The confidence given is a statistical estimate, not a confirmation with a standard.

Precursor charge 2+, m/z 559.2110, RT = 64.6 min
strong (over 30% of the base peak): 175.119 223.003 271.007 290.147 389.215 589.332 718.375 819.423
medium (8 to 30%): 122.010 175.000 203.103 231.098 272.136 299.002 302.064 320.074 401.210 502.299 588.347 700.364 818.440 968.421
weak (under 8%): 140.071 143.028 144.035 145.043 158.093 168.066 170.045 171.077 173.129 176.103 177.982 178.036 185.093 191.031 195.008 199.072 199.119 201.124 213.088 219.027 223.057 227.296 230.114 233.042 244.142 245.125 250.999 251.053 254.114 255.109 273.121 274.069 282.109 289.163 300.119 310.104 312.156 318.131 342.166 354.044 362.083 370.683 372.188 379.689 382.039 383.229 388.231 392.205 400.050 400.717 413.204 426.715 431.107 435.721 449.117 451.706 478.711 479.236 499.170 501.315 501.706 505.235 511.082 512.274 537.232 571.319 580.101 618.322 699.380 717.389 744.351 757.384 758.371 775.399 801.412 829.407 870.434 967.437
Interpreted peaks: 175.12 y_1, 290.15 y_2, 389.22 y_3, 502.30 y_4, 589.33 y_5, 718.38 y_6, 819.42 y_7, 968.42 y_8, 299.00 b_2, 400.05 b_3, 158.09 y_1-NH3, 272.14 y_2-H2O, 273.12 y_2-NH3, 372.19 y_3-NH3, 571.32 y_5-H2O, 700.36 y_6-H2O, 801.41 y_7-H2O, 401.21 y_7-H2O++, 382.04 b_3-H2O, 511.08 b_4-H2O, 122.01 a_1, 271.01 a_2, 173.13 int(SL-CO), 201.12 int(SL), 203.10 int(TE-CO), 213.09 int(TE-H2O), 223.06 int(C(mmts)T-CO), 231.10 int(TE), 233.04 int(C(mmts)T-H2O), 251.05 int(C(mmts)T), 300.12 int(TES-H2O), 318.13 int(TES)
Proposed peptide: C(mmts)C(mmts)TESLVN(deam)R, 0.95
Chemical formula: C41H72N12O16S4
Error: +0.2 ppm
Share of listed intensity explained: 72%
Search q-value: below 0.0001
Neutral mass: 1116.407 Da
Residues the ladder does not order: none

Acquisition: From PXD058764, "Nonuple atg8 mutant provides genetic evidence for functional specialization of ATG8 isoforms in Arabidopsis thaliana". Organism: Arabidopsis thaliana. The protease here was trypsin. Instrument = Orbitrap Exploris 480; fragmentation = HCD.